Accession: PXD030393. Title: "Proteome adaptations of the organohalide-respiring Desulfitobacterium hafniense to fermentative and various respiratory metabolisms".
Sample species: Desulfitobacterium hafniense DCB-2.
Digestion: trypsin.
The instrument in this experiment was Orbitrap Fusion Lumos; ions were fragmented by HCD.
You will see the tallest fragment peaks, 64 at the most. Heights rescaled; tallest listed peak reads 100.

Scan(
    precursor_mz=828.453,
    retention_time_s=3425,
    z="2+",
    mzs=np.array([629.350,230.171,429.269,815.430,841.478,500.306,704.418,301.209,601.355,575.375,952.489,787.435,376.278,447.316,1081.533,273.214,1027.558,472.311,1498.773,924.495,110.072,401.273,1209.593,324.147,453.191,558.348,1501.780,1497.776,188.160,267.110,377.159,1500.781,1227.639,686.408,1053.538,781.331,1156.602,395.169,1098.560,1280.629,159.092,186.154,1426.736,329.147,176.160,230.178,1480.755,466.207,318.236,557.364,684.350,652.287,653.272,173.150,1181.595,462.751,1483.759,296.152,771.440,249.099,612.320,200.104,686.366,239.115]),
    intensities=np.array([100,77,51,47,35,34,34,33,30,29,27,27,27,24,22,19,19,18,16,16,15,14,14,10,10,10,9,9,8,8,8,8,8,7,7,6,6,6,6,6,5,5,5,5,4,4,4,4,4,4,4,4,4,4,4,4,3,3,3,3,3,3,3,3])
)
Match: [TMT6plex]-AQAEWHEQAK[TMT6plex]
ID confidence: confident
Share of listed intensity explained: 88%
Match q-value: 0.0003
From protein: Major membrane immunogen, membrane-anchored lipoprotein (Dhaf_1503, B8FP30)
Residues: 232-241
Residues whose order the peaks leave open: none
Matched peaks:
110.072: imm. H
159.092: imm. W
200.104: int(QA)
230.171: cleaved tag
239.115: int(HE-CO)
249.099: int(HE-H2O)
267.110: int(HE)
273.214: a1
296.152: int(WH-CO)
301.209: b1
324.147: int(WH)
329.147: int(QAE)
376.278: y1
377.159: int(HEQ-H2O)
395.169: int(HEQ)
401.273: a2
429.269: b2
447.316: y2
453.191: int(EWH)
466.207: int(HEQA)
472.311: a3
500.306: b3
557.364: y3-H2O
558.348: y3-NH3
575.375: y3
601.355: a4
612.320: b4-NH3
629.350: b4
686.408: y4-H2O
704.418: y4
787.435: a5
815.430: b5
841.478: y5
924.495: a6
952.489: b6
1027.558: y6
1053.538: a7
1081.533: b7
1156.602: y7
1181.595: a8
1209.593: b8
1227.639: y8
1280.629: b9